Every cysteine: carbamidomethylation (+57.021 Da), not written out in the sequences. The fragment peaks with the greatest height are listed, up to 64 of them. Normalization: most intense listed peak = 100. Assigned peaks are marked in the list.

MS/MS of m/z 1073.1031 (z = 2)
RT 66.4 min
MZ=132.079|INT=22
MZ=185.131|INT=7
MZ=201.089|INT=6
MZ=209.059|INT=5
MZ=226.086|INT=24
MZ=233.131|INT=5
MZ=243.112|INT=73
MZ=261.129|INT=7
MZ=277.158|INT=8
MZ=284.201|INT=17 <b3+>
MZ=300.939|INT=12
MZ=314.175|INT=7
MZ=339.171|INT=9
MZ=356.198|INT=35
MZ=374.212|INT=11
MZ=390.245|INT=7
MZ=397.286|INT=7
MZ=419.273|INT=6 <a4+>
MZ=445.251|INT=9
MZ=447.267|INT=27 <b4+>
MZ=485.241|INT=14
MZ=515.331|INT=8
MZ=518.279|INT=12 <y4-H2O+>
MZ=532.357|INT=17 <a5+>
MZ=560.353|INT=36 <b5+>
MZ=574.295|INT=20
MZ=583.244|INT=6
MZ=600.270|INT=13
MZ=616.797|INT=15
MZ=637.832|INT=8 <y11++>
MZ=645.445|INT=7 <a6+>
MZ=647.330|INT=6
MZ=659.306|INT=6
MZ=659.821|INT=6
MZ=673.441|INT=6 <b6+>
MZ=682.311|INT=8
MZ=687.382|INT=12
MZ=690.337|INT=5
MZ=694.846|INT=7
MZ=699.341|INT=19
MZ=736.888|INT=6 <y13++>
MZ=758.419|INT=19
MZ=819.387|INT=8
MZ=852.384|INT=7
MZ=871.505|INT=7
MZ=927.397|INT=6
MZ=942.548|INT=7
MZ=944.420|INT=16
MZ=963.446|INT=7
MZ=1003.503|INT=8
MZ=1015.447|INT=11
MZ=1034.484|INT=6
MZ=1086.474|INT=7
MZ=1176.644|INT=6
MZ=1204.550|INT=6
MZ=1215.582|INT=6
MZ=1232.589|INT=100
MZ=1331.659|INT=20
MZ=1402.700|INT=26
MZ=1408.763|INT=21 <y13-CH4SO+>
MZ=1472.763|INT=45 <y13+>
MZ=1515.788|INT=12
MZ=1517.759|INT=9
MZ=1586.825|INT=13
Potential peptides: {"GILYLIPTPIGNLEDM(ox)TLR": "fairly confident"}
Formula: C97H161N23O29S | Cleavages seen: 5 of 18 | Source protein: Ribosomal RNA small subunit methyltransferase I (rsmI, A0AAW8R5R4) | Taxon: Carnobacterium divergens | Neutral mass: 2144.192 Da | Order not shown by the fragments: G1-L3, P7-T8, P9-R19

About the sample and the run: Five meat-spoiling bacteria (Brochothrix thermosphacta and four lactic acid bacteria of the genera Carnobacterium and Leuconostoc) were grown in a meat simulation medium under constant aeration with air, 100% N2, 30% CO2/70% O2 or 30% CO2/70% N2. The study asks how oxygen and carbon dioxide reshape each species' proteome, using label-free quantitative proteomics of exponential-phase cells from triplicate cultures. The sample: material: bacterial cells; medium: meat simulation medium; time: exponential growth phase. The protease used was trypsin. Spectra were recorded on Q Exactive HF-X using HCD fragmentation.